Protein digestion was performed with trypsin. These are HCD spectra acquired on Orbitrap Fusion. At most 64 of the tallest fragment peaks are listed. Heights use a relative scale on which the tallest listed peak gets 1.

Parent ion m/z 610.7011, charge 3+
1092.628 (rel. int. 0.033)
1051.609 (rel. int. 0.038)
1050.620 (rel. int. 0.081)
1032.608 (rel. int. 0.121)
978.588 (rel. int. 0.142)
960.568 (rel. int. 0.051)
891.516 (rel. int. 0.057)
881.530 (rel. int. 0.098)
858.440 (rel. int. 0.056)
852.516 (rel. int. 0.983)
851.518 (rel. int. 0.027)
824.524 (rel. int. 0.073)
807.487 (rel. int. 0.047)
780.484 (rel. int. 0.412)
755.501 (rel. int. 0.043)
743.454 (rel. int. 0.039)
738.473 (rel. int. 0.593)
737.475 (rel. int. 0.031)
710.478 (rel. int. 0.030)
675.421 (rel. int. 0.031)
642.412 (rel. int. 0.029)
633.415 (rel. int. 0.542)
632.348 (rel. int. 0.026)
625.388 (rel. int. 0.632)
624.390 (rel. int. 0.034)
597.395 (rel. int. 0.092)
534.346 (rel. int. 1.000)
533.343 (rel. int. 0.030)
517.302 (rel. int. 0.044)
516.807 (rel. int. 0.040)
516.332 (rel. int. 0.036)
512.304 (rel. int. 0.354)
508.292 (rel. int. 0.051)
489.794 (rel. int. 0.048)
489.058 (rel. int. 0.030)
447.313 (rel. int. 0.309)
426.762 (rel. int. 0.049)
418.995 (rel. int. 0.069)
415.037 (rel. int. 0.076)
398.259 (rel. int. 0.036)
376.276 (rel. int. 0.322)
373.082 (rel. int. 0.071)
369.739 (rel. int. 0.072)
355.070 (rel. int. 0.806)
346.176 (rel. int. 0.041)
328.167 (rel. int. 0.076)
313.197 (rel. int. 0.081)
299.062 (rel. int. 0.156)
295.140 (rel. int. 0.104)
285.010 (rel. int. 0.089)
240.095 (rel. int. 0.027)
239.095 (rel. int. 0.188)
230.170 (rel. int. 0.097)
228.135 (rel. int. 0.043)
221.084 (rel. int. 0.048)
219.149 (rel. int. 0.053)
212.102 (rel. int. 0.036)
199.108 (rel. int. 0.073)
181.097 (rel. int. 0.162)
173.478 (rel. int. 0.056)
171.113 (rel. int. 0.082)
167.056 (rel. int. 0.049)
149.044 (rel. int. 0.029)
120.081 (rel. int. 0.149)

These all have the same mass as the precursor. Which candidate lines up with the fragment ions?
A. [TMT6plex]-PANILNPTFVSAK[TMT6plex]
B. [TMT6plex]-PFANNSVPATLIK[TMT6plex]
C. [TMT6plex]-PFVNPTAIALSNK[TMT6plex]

Chosen: A ([TMT6plex]-PANILNPTFVSAK[TMT6plex]).

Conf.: 0.99
Peaks accounted for: 120.08: imm. F | 171.11: internal PT-CO | 181.10: internal PT-H2O | 199.11: internal PT | 212.10: internal NP | 228.14: internal NI | 230.17: tag ion | 328.17: internal PTF-H2O | 346.18: internal PTF | 376.28: y1 | 398.26: b2 | 447.31: y2 | 489.79: y7²⁺ | 512.30: b3 | 516.33: y3-H2O | 534.35: y3 | 597.40: a4 | 625.39: b4 | 633.42: y4 | 710.48: a5 | 738.47: b5 | 780.48: y5 | 824.52: a6 | 852.52: b6 | 881.53: y6 | 960.57: y7-H2O | 978.59: y7 | 1032.61: b8-H2O | 1050.62: b8 | 1092.63: y8